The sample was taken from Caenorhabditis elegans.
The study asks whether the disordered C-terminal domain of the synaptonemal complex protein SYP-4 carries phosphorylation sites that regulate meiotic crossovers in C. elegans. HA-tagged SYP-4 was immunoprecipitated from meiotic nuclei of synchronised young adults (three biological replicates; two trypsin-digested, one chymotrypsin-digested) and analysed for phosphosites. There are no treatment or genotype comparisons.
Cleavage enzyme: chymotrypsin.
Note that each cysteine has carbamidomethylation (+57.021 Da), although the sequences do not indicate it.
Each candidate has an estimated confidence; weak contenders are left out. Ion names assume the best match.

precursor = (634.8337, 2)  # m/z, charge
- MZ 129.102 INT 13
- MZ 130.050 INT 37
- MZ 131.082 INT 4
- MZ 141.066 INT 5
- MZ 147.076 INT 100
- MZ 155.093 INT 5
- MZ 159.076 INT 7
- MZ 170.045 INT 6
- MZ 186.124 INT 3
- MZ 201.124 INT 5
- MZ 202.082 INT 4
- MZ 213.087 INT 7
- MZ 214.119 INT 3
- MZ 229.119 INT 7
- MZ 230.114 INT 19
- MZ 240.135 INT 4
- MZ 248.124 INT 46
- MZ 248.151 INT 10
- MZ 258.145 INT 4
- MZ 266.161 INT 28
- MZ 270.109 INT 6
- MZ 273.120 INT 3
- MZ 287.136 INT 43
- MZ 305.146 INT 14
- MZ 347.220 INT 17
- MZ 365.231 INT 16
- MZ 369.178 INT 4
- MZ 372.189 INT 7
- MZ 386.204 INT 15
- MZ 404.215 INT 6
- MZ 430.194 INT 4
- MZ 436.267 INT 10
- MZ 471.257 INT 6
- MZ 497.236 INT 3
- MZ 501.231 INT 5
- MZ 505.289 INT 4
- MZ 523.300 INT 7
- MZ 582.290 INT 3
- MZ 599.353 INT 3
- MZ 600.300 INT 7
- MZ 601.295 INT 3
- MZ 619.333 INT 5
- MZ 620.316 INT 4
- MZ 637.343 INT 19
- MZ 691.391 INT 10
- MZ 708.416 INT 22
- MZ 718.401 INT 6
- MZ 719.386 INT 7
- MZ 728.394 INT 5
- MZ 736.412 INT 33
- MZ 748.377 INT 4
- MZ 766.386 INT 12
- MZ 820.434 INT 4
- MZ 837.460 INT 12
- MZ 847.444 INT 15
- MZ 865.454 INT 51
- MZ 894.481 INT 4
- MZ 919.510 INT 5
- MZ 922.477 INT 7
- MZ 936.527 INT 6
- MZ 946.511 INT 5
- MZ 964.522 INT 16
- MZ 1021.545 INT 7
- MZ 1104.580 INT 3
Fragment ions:
m/z 130.050: y1-17
m/z 131.082: internal AS-28
m/z 141.066: internal AS-18
m/z 147.076: y1
m/z 159.076: internal AS
m/z 186.124: internal NV-28
m/z 201.124: internal VE-28
m/z 202.082: internal SN
m/z 214.119: internal NV
m/z 229.119: internal VE
m/z 230.114: y2-18
m/z 240.135: internal VAS-18
m/z 248.124: y2
m/z 248.151: b2-18
m/z 258.145: internal VAS
m/z 266.161: b2
m/z 273.120: internal ASN
m/z 287.136: y3-18
m/z 305.146: y3
m/z 347.220: b3-18
m/z 365.231: b3
m/z 372.189: internal VASN
m/z 386.204: y4-18
m/z 404.215: y4
m/z 430.194: internal SNVE
m/z 436.267: b4
m/z 505.289: b5-18
m/z 523.300: b5
m/z 619.333: b6-18
m/z 620.316: b6-17
m/z 637.343: b6
m/z 708.416: a7
m/z 718.401: b7-18
m/z 719.386: b7-17
m/z 736.412: b7
m/z 837.460: a8
m/z 847.444: b8-18
m/z 865.454: b8
m/z 936.527: a9
m/z 946.511: b9-18
m/z 964.522: b9
m/z 1021.545: b10
m/z 1104.580: b11-18
Best candidate: HKVASNVEVGTQ [near certain, 99%]
Mods: none
Monoisotopic mass: 1267.6521 Da
Precursor mass error: +0.6 ppm
Explained intensity: 84%
Backbone bonds with an ion: 10 of 11
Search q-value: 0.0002
Protein match: Probable voltage-dependent anion-selective channel (vdac-1, Q21752)
Position in protein: 196-207
Species: Caenorhabditis elegans
Precursor neutral mass: 1267.653 Da